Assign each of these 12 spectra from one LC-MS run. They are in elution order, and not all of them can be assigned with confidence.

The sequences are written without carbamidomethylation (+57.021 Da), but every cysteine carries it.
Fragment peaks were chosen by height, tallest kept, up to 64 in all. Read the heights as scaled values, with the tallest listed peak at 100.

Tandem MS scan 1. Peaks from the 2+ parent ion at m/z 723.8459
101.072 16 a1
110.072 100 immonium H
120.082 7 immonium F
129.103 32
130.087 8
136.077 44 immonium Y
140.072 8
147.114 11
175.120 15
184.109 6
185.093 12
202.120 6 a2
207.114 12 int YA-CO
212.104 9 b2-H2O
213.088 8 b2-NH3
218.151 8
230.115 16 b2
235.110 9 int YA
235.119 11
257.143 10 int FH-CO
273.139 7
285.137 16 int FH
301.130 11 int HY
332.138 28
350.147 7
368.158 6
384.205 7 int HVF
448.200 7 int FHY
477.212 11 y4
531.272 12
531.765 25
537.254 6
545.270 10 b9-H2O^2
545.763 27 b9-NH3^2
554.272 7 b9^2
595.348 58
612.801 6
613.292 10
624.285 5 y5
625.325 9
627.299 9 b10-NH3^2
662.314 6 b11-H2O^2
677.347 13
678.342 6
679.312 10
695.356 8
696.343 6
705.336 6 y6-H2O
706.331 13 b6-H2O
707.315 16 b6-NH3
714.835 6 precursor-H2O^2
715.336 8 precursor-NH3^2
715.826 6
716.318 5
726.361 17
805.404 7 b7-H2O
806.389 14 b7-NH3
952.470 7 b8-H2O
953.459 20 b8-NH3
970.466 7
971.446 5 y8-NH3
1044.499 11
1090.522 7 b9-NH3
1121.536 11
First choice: QTTQQHVFHYAS
Estimated confidence: probable, 85%
Lower-ranked matches: none of these, unlikely, 15%
Precursor error: +5.9 ppm
Intensity explained: 55%

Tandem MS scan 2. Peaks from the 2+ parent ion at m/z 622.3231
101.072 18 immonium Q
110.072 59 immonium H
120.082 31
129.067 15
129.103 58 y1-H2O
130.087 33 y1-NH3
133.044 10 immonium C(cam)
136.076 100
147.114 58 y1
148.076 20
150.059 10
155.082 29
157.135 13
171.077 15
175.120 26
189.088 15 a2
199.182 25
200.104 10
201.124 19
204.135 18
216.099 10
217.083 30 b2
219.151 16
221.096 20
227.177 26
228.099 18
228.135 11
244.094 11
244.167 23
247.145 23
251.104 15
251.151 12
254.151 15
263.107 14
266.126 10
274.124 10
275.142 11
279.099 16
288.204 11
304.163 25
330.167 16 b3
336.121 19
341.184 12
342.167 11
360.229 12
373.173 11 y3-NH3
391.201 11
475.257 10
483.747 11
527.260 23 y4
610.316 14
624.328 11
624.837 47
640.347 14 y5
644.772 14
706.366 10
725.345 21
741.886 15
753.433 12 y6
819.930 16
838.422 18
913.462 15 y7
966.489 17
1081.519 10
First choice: TDLCLLHQDK at M+1
Estimated confidence: probable, 90%
Intensity explained: 29%

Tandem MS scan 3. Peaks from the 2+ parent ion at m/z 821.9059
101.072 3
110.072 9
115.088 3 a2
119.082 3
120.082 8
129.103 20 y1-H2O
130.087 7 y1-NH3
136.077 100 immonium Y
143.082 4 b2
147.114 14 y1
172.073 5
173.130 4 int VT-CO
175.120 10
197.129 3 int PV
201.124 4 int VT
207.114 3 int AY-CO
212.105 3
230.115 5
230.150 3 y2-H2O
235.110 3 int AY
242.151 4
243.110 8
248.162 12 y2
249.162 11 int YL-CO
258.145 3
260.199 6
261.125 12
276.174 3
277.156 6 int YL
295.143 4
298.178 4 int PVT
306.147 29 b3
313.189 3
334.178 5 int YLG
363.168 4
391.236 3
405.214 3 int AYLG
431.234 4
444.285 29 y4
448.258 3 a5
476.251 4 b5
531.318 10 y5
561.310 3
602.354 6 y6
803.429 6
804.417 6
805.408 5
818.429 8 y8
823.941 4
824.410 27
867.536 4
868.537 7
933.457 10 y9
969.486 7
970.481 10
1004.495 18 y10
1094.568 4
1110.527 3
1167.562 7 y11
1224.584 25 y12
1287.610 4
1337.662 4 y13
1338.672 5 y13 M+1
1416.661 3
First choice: AAYLGYADSEASPVTK
Estimated confidence: confident, 99%
Precursor error: +5.3 ppm
Intensity explained: 66%

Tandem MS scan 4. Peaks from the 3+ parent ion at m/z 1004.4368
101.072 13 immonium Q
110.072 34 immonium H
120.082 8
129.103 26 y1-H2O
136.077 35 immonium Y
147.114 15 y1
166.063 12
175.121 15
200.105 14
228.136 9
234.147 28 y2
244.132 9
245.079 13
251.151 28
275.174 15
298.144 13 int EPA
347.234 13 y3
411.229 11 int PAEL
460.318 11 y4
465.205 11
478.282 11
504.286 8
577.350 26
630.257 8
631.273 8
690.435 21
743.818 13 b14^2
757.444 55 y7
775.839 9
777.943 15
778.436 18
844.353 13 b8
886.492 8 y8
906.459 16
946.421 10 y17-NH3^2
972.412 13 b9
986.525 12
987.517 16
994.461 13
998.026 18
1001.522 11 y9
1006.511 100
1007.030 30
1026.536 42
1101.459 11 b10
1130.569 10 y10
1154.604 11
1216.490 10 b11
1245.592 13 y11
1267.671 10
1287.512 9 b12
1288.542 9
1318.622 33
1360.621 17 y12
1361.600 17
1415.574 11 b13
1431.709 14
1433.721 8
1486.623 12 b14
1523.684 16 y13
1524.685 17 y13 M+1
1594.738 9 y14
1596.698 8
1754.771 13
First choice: HSESSTTNQEDAQAYDDEDEPAELISK at M+2
Estimated confidence: confident, 99%
Intensity explained: 42%

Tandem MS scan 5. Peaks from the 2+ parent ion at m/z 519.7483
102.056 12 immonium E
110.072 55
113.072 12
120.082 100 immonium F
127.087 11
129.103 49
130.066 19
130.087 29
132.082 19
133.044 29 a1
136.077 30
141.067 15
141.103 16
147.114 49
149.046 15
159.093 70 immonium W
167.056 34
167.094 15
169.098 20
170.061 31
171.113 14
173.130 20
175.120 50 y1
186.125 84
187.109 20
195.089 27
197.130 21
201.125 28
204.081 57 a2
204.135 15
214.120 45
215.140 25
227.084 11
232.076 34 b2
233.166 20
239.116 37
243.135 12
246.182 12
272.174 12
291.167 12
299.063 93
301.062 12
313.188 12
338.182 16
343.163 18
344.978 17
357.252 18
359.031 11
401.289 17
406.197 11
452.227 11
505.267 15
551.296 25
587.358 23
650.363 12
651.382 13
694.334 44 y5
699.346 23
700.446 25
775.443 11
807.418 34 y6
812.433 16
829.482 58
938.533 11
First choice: CAIGEWFR
Estimated confidence: unlikely, 30%
Lower-ranked matches: none of these, likely, 70%

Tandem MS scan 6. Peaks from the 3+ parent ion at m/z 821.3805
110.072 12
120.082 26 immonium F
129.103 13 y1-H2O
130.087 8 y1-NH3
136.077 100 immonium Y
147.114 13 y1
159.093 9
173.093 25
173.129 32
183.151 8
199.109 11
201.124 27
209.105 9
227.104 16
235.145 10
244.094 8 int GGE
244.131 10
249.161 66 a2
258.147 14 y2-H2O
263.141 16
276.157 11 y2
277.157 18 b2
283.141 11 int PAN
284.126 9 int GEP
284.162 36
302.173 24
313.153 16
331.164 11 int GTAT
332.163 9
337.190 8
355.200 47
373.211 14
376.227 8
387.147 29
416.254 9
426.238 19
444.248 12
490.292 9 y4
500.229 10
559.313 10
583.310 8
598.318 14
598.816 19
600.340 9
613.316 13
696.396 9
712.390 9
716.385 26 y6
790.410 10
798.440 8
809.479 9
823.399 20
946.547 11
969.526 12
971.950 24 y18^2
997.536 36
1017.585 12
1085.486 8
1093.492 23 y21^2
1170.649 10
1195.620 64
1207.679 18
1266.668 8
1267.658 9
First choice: LYGGEPANFLDCGGTATPETIEK + a sodium ion in place of a proton (+21.982 Da) (site open)
Estimated confidence: possible, 40%
Lower-ranked matches: none of these, possible, 60%

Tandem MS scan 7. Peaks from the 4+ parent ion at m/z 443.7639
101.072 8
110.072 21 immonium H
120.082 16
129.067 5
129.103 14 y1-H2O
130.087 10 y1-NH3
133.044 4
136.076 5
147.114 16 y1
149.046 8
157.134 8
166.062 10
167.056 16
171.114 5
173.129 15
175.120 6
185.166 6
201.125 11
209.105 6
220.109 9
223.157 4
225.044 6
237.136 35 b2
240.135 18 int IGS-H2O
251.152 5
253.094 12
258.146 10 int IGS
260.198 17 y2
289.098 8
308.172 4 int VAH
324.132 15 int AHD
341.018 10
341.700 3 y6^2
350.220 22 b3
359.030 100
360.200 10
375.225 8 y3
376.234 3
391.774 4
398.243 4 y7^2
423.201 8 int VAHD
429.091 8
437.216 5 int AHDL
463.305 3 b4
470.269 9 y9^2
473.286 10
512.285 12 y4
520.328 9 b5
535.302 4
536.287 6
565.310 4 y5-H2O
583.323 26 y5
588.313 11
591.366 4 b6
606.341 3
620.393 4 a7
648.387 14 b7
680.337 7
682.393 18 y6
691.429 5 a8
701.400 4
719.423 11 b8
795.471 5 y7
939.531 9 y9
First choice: VHILGAGAIGSLVAHDLK at M+1
Estimated confidence: confident, 99%
Intensity explained: 49%

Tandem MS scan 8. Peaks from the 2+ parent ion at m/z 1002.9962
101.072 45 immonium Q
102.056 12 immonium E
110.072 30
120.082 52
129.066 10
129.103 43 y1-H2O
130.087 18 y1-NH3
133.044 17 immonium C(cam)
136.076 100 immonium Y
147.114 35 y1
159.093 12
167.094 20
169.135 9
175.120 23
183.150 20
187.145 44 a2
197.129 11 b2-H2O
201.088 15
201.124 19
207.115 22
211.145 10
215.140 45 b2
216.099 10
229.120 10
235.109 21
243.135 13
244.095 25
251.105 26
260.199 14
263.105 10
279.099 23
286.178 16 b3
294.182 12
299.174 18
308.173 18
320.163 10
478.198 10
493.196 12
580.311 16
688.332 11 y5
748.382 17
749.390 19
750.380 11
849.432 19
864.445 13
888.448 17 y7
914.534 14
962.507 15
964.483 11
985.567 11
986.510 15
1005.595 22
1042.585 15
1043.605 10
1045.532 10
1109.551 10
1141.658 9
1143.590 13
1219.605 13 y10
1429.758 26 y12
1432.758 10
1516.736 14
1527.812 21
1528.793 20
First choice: TLAECPITMVSLYQSYK at M+1
Estimated confidence: likely, 80%
Lower-ranked matches: none of these, unlikely, 20%

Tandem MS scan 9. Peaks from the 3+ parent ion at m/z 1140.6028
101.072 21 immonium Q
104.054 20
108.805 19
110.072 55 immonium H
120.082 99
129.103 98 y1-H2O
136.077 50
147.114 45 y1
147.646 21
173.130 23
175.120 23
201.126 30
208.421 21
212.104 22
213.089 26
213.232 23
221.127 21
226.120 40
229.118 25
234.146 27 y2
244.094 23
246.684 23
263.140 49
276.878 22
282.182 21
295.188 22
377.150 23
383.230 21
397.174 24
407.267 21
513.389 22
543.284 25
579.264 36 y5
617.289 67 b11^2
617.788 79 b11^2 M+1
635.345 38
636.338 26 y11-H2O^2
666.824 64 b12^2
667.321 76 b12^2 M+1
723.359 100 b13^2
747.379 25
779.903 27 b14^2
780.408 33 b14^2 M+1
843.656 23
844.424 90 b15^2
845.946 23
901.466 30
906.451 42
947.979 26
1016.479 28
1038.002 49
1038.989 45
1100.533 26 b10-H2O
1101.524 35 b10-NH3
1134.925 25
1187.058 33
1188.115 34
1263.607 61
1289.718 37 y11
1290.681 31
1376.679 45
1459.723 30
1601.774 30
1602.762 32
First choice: IQAHGDRENPDVLIEISEIKDQLLLEESSK at M+1
Estimated confidence: probable, 85%
Lower-ranked matches: none of these, unlikely, 15%
Intensity explained: 40%

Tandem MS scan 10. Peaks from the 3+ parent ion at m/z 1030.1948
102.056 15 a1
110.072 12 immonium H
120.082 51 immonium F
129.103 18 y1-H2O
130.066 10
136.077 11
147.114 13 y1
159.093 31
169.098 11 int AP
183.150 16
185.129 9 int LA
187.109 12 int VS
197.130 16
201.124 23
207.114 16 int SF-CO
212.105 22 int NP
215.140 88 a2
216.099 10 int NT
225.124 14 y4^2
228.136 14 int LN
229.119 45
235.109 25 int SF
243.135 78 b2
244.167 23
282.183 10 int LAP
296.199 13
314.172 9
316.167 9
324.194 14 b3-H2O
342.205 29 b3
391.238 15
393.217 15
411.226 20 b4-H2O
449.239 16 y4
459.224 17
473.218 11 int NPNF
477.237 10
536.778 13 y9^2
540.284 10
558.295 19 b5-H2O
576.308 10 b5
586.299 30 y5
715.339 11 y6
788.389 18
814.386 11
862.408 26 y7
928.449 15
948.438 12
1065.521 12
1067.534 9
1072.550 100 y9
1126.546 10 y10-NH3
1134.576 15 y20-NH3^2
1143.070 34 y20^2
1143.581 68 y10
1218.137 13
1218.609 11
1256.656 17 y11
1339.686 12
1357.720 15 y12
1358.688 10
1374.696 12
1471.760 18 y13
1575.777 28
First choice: ELVSFLNPNFNNNLNTLAPIFEHSQSK at M+1
Estimated confidence: probable, 95%
Intensity explained: 67%

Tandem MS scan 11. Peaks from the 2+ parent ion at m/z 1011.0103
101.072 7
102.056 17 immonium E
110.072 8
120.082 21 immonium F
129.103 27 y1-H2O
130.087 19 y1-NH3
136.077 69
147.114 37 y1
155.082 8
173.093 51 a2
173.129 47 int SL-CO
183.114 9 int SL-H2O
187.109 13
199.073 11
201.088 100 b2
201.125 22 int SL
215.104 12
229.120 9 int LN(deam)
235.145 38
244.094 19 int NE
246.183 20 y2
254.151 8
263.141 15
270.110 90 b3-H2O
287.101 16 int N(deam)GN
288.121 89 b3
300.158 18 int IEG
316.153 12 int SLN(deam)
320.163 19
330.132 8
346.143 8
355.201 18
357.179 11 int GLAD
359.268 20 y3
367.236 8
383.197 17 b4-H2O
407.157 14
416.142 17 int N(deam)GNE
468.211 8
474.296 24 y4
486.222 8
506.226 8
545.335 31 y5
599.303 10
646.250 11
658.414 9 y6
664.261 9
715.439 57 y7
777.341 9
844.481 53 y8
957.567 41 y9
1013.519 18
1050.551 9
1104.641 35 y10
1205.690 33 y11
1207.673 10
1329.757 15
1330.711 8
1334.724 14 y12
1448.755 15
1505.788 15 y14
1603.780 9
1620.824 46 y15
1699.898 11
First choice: AESLN(deam)GNETFIEGLADLVK
Estimated confidence: confident, 99%
Precursor error: +3.0 ppm
Intensity explained: 71%

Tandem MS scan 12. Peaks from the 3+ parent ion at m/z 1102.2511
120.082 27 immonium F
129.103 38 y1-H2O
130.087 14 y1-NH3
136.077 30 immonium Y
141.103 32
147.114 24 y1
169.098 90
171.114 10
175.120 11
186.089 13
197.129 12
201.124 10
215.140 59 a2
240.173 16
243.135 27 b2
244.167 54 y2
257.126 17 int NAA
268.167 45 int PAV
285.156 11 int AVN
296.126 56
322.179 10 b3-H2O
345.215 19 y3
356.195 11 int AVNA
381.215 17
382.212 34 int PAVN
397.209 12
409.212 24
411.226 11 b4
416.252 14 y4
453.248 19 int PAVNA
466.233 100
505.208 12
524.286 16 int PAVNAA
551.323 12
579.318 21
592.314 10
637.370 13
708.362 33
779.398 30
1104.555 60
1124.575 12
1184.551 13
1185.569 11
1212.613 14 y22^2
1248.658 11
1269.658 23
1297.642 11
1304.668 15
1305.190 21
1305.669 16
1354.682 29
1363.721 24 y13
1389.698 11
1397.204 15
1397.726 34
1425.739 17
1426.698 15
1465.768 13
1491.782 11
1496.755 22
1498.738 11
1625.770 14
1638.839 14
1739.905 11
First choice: EIPAVNAAIENNDTLVFKDYADISIAVATPK at M+2
Estimated confidence: possible, 60%
Lower-ranked matches: EIPAVNAAIENN(deam)DTLVFKDYADISIAVATPK at M+1, unlikely, 10%; EIPAVNAAIEN(deam)NDTLVFKDYADISIAVATPK at M+1, unlikely, 10%; EIPAVN(deam)AAIENNDTLVFKDYADISIAVATPK at M+1, unlikely, 5%
The 1 Da shift has two readings: isotope or deamidation.

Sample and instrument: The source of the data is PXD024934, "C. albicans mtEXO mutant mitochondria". The biological material was derived from Candida albicans. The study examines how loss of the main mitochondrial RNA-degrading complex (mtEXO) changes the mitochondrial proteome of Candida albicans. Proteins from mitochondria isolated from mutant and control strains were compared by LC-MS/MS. Conditions of this sample: material: isolated mitochondria; extract: FASP trypsin digest. The digesting enzyme was trypsin. Acquisition details: instrument LTQ Orbitrap Elite, fragmentation HCD.